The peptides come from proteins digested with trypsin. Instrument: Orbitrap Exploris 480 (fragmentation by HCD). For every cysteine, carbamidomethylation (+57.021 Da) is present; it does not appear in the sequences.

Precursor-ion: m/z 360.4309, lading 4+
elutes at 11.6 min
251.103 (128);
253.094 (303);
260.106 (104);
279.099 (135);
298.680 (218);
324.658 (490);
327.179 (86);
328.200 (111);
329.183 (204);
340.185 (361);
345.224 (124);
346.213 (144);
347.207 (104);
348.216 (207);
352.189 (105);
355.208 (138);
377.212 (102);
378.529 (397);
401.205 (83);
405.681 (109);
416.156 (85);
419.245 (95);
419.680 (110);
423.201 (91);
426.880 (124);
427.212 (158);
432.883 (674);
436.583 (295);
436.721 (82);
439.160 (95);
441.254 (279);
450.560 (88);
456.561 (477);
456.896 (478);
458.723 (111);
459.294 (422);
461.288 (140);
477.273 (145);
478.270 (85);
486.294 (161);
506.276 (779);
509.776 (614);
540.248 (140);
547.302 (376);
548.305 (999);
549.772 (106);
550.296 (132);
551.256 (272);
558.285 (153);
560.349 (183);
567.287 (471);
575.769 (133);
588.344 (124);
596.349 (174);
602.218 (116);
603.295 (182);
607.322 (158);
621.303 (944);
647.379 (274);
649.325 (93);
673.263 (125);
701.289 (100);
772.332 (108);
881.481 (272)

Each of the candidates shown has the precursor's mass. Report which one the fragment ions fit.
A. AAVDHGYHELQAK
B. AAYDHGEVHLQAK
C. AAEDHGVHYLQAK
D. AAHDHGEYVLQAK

Option B: AAYDHGEVHLQAK. How many b and y ions match? 6 for A, 13 for B, 4 for C and 4 for D.

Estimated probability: 99%
Labelled peaks: 298.680 (y5^2), 328.200 (y3-H2O), 329.183 (y3-NH3), 340.185 (y9^3), 346.213 (y3), 348.216 (y6^2), 378.529 (y10^3), 416.156 (YDH internal), 423.201 (HGEV internal), 432.883 (y11^3), 439.160 (DHGE internal), 441.254 (y8^2), 456.561 (y12^3), 456.896 (y12^3 iso1), 459.294 (y4), 509.776 (y9^2), 558.285 (y10-H2O^2), 567.287 (y10^2), 596.349 (y5), 881.481 (y8)